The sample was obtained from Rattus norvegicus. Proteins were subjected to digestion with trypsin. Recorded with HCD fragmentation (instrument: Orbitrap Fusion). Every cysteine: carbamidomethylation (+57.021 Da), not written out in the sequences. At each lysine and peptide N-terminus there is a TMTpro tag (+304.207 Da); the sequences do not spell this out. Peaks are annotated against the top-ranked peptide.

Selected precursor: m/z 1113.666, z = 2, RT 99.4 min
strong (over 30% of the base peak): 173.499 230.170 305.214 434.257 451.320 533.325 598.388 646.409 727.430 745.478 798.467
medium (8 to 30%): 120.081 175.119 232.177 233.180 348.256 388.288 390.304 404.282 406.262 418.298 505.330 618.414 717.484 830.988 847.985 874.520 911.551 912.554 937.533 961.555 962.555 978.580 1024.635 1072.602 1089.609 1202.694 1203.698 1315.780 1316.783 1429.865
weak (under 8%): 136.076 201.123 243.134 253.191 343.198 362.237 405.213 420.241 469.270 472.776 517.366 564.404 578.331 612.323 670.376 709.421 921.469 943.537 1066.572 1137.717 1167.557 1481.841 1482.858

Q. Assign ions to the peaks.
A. 120.08 is imm(F); 305.21 is cleaved tag; 406.26 is a1; 434.26 is b1; 451.32 is y1; 505.33 is a2; 533.33 is b2; 598.39 is y2; 618.41 is a3; 646.41 is b3; 709.42 is y3-H2O; 717.48 is a4; 727.43 is y3; 745.48 is b4; 798.47 is y4; 874.52 is b5; 911.55 is y5; 912.55 is y5 iso1; 943.54 is b6-H2O; 961.56 is b6; 962.56 is b6 iso1; 1024.64 is y6; 1089.61 is b7; 1137.72 is y7; 1202.69 is b8; 1203.70 is b8 iso1; 1315.78 is b9; 1316.78 is b9 iso1; 1481.84 is y10

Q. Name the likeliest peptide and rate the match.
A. EVLVESQLLLAEFK 0.99

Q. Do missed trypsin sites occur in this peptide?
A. No, none.

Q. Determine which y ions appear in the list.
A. y1, y2, y3, y4, y5, y6, y7 and y10.